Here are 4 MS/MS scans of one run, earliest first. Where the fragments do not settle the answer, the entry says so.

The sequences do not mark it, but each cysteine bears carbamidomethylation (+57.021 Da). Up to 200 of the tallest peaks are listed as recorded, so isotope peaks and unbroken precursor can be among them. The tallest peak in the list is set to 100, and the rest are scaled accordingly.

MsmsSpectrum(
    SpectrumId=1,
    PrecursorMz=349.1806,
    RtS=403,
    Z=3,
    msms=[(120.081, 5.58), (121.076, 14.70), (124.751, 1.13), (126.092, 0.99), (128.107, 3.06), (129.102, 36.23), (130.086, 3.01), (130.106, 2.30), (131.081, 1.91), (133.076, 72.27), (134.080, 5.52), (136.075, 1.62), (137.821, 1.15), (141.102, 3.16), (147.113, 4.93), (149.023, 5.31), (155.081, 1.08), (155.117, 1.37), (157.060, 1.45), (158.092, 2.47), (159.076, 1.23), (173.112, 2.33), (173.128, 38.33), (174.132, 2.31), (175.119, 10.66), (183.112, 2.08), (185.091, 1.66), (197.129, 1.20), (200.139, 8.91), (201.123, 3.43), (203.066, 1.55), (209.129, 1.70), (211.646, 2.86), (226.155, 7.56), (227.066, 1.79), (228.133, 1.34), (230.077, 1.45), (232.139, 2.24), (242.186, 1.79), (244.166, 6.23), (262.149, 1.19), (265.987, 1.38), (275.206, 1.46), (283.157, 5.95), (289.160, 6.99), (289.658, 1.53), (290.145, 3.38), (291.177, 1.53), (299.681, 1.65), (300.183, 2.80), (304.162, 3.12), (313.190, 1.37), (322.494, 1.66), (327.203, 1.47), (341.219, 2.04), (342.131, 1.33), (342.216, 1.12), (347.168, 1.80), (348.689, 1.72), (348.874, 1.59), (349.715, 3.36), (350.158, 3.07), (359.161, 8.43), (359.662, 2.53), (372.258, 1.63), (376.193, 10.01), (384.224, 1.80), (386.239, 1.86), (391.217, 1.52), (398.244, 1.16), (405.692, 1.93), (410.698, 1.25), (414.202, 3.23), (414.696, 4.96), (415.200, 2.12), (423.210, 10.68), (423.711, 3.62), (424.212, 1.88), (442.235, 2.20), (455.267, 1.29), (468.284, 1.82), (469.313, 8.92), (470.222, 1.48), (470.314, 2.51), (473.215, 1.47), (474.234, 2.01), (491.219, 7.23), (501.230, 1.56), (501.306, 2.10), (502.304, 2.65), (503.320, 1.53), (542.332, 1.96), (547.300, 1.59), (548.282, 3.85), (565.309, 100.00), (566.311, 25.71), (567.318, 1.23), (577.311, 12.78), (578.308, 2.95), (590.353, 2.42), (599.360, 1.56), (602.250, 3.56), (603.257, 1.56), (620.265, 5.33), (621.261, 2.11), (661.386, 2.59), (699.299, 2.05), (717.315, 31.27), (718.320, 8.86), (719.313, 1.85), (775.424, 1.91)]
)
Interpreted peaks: no ion series assigned
Candidates: unknown

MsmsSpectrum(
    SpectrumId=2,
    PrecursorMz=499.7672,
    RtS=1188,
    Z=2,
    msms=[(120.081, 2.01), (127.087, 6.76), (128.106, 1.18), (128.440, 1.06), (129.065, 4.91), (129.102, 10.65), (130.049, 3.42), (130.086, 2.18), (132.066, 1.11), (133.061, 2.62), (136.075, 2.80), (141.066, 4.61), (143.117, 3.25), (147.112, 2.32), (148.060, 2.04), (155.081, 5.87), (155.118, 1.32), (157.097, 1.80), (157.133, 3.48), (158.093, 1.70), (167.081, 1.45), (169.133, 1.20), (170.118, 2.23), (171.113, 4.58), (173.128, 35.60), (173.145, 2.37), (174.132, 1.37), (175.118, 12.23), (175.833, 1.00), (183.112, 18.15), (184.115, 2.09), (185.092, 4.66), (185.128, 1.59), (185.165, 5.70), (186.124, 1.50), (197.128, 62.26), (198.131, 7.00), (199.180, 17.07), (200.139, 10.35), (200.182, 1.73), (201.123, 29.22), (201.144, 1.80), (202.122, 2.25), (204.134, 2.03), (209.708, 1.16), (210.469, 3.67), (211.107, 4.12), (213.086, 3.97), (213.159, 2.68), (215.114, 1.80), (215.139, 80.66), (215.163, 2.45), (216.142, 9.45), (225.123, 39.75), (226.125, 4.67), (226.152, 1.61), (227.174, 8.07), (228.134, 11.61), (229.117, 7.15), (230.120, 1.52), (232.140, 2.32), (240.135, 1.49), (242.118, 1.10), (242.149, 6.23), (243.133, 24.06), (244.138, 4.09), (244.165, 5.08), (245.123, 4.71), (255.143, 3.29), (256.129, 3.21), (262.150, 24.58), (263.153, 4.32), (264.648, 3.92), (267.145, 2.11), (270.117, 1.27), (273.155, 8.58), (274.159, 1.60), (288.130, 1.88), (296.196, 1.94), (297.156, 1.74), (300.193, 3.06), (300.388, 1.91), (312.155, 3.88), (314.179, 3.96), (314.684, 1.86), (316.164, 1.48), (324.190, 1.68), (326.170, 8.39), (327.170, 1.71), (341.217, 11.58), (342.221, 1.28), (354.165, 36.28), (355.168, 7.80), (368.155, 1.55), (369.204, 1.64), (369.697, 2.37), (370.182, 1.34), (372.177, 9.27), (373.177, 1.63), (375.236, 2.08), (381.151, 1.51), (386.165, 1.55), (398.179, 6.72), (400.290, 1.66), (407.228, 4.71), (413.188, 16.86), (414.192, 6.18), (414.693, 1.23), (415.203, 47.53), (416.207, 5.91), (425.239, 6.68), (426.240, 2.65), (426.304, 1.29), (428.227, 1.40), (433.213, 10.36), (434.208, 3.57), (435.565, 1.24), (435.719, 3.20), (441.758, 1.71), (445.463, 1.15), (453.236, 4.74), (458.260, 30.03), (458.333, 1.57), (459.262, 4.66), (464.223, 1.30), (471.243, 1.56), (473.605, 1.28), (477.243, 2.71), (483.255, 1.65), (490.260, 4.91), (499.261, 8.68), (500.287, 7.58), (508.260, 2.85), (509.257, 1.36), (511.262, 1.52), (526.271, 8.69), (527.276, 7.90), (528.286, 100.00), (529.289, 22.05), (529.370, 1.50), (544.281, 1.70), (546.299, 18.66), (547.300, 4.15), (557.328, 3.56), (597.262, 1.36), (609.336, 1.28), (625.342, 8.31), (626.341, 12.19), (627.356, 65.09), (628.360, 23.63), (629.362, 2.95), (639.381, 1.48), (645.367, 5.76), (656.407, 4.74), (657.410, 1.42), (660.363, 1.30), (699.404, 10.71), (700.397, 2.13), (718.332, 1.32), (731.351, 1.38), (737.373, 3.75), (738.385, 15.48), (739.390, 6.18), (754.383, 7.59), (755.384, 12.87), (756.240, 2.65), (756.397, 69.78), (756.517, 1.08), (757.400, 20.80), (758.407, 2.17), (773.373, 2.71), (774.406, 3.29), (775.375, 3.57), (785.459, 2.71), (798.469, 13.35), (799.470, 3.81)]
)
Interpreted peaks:
* 175.118 = y1 +R
* 262.150 = y2 +S
* 375.236 = y3 +L
* 609.336 = y5 +SF
* 756.397 = y6 +F
* 243.133 = b2 +EI
* 477.243 = b4 +FS
* 737.373 = b6 +FL
* 158.093 = y1-NH3
* 244.138 = y2-H2O
* 245.123 = y2-NH3
* 738.385 = y6-H2O
* 369.697 = y6-H2O^2
* 225.123 = b2-H2O
* 215.139 = a2
* 120.081 = imm. F
* 216.142 = a2 isotope
* 226.125 = b2-H2O isotope
* 263.153 = y2 isotope
* 739.390 = y6-H2O isotope
* 757.400 = y6 isotope
* 758.407 = y6 2nd isotope
Candidates:
1. EIFSFLSR	low, 40%
2. something unlisted	low, 60%

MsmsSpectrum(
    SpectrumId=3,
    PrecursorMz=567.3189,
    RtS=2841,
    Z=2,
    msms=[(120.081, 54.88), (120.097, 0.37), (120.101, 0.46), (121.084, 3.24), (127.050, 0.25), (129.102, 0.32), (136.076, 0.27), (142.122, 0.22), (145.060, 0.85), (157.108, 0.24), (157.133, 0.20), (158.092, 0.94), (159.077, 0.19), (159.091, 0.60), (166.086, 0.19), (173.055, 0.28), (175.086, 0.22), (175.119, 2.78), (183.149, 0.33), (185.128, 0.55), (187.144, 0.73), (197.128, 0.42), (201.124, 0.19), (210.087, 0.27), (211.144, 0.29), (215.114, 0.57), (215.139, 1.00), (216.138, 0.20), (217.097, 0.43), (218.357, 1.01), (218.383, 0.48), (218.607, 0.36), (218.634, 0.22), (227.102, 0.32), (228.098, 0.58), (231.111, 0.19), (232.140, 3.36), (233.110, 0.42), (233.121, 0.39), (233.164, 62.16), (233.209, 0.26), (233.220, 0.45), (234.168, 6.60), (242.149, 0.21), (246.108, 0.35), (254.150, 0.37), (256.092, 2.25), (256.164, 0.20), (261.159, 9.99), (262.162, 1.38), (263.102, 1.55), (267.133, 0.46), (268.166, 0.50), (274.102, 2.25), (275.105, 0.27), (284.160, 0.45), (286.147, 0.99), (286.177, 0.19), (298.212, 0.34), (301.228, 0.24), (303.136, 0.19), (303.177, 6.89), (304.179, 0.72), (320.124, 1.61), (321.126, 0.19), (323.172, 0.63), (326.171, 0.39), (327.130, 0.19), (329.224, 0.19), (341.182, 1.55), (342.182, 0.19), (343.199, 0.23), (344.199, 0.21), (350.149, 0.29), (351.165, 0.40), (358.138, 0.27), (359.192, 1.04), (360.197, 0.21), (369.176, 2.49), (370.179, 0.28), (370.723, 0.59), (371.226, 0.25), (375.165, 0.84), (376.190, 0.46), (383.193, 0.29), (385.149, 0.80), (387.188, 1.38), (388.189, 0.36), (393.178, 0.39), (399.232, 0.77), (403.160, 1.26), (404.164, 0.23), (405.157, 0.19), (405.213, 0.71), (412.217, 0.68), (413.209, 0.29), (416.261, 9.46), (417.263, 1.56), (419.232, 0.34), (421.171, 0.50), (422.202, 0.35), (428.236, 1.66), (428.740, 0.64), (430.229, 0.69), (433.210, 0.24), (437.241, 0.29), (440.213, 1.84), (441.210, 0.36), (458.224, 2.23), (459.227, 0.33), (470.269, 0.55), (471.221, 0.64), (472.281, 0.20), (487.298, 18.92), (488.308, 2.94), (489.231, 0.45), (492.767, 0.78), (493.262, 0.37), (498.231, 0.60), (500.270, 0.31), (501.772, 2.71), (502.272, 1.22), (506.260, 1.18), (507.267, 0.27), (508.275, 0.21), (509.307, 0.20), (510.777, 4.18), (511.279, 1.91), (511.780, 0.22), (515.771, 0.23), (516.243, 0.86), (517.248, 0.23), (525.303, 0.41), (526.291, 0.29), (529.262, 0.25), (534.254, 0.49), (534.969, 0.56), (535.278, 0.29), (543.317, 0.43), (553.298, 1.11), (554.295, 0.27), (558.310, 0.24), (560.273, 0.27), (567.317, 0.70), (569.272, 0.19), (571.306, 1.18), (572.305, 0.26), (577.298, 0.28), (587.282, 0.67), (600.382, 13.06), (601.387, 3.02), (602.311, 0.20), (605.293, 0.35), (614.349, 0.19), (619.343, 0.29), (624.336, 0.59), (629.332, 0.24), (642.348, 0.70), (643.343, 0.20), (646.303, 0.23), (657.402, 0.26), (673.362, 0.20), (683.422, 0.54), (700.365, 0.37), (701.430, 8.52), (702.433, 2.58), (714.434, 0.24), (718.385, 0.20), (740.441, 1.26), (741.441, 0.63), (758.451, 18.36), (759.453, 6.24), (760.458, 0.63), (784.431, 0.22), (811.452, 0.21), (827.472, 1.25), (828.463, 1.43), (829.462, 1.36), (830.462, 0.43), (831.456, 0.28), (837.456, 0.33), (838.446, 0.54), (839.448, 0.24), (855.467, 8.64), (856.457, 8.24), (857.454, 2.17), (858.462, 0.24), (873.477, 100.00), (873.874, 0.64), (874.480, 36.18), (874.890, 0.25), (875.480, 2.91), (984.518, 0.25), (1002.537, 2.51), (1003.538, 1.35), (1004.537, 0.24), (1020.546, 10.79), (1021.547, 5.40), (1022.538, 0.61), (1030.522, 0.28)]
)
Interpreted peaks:
* 758.451 = y6
* 1020.546 = y8 +FD
* 510.777 = y8^2
* 261.159 = b2 +LF
* 376.190 = b3 +D
* 873.477 = b7
* 437.241 = b7^2
* 129.102 = y1-H2O
* 740.441 = y6-H2O
* 370.723 = y6-H2O^2
* 1002.537 = y8-H2O
* 501.772 = y8-H2O^2
* 855.467 = b7-H2O
* 856.457 = b7-NH3
* 428.236 = b7-H2O^2
* 233.164 = a2
* 558.310 = precursor-H2O^2
* 567.317 = precursor^2
* 263.102 = internal FD
* 399.232 = internal ERI
* 120.081 = imm. F
* 121.084 = imm. F isotope
* 234.168 = a2 isotope
* 262.162 = b2 isotope
* 371.226 = y6-H2O^2 isotope
* 428.740 = b7-H2O^2 isotope
* 502.272 = y8-H2O^2 isotope
* 511.279 = y8^2 isotope
* 511.780 = y8^2 2nd isotope
* 741.441 = y6-H2O isotope
* 759.453 = y6 isotope
* 760.458 = y6 2nd isotope
* 857.454 = b7-NH3 isotope
* 858.462 = b7-NH3 2nd isotope
* 874.480 = b7 isotope
* 875.480 = b7 2nd isotope
* 1003.538 = y8-H2O isotope
* 1004.537 = y8-H2O 2nd isotope
* 1021.547 = y8 isotope
Candidates:
1. LFDVERINK	very low, 15%
2. FLDVERINK	very low, 10%
3. something unlisted	moderate, 75%

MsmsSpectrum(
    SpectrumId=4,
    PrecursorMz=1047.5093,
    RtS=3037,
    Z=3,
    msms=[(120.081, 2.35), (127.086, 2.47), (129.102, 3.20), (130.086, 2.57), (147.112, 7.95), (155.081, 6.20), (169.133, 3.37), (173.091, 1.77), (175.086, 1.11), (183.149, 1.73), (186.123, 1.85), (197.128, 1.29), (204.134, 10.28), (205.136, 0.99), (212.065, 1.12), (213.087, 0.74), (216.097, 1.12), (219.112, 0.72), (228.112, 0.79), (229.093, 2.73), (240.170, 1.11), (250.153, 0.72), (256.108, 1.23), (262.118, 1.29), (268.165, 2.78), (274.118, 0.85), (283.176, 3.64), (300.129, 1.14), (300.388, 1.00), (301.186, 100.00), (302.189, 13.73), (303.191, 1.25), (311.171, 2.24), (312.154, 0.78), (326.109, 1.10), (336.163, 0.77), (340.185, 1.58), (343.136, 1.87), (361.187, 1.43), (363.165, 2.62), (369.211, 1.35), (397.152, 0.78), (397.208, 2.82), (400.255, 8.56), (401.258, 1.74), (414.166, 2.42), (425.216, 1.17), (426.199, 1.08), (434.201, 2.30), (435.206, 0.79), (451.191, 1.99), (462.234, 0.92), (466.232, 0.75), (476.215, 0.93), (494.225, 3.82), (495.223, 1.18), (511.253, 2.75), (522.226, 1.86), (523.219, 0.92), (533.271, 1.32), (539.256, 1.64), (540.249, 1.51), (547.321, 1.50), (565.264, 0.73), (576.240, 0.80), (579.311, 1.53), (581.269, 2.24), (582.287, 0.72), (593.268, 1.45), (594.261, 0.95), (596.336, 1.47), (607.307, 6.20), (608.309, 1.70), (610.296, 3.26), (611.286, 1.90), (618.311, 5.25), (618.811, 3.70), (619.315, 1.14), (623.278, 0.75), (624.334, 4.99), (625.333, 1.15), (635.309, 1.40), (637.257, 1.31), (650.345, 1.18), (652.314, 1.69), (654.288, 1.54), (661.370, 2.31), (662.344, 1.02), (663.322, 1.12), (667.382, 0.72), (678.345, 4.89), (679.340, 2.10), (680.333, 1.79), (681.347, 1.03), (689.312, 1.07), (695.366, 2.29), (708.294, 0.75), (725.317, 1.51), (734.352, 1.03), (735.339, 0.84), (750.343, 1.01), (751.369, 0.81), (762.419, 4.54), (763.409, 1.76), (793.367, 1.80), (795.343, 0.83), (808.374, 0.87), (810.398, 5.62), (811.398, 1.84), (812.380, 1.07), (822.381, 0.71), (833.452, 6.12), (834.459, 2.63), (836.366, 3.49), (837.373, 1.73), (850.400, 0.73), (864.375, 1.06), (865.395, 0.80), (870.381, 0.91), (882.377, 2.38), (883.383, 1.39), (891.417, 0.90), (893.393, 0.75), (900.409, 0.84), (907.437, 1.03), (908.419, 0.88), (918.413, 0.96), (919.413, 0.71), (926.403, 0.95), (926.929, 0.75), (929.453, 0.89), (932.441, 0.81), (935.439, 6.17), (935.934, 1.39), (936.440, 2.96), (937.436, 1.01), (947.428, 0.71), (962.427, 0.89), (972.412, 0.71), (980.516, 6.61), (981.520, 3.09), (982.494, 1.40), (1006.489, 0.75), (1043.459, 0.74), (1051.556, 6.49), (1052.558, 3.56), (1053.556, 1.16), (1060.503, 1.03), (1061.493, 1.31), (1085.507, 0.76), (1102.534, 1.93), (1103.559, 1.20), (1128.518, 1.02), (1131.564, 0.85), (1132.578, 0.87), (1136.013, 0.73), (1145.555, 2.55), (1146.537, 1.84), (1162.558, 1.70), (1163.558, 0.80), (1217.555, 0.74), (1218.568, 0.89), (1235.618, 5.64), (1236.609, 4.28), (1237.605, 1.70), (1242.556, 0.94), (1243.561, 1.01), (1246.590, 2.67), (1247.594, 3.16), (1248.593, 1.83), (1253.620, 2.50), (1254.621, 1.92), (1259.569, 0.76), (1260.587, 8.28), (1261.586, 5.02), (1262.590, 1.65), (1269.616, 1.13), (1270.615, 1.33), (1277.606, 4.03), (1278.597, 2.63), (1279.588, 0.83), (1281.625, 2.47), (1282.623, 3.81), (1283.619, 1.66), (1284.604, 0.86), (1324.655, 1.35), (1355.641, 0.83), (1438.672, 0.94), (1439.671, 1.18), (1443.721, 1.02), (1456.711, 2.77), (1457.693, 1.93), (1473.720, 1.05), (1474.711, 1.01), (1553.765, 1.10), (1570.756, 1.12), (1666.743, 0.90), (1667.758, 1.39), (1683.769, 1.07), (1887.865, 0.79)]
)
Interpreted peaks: no ion series assigned
Candidates: none found

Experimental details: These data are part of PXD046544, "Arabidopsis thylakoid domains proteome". Sample source (organism): Arabidopsis thaliana. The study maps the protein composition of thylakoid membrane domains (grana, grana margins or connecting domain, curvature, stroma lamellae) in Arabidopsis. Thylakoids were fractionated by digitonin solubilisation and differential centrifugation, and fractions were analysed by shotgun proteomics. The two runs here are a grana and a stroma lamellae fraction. Conditions of this sample: strain: Col-0; genotype: wild type; material: thylakoid grana fraction. Proteins were subjected to digestion with trypsin. Spectra from Q Exactive, fragmentation method HCD.